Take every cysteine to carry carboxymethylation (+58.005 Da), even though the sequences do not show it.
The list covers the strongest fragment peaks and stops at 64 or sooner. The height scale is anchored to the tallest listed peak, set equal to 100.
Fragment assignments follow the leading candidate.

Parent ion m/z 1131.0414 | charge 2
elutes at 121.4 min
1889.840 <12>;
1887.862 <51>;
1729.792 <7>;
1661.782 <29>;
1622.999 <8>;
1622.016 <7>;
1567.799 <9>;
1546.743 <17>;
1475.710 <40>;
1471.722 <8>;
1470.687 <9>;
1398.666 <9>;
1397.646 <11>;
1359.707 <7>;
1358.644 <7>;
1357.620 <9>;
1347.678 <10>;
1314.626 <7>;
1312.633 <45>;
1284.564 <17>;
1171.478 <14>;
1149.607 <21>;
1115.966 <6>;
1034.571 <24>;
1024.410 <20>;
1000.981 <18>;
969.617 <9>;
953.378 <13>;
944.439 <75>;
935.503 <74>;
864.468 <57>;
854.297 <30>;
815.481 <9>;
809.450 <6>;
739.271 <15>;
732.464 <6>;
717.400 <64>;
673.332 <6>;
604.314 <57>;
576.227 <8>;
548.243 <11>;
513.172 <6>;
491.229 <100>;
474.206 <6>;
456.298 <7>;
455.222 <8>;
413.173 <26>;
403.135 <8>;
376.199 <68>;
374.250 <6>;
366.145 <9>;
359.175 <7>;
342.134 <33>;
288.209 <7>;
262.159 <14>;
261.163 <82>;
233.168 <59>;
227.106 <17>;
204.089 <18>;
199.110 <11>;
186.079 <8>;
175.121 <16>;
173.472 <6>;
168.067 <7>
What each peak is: 175.12 = y(1), 199.11 = internal PE-CO, 227.11 = internal PE, 233.17 = a(2), 261.16 = b(2), 262.16 = y(2), 342.13 = internal PED, 359.18 = y(3)-NH3, 374.25 = b(3), 376.20 = y(3), 413.17 = internal PEDA, 455.22 = internal LPED, 474.21 = y(4)-NH3, 491.23 = y(4), 513.17 = internal DAYM(diox), 604.31 = y(5), 717.40 = y(6), 739.27 = internal PEDAYM(diox), 864.47 = y(7), 935.50 = y(8), 944.44 = y(16)++, 1000.98 = y(17)++, 1034.57 = y(9), 1149.61 = y(10), 1312.63 = y(11), 1397.65 = b(12), 1475.71 = y(12), 1546.74 = y(13), 1661.78 = y(14), 1887.86 = y(16)
Assignment: IFLPEDAYM(diox)DVAFLLDNSR, probability 0.90
Molecular formula: C102H153N23O33S
Precursor error: -1.7 ppm
Backbone bonds with an ion: 16 of 18
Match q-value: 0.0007

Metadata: In terms of species, the sample is from Sus scrofa. The sample: material: small intestinal submucosa; treatment: decellularized (commercial). Enzyme used for proteolysis: trypsin. The mass spectrometer was Orbitrap Fusion.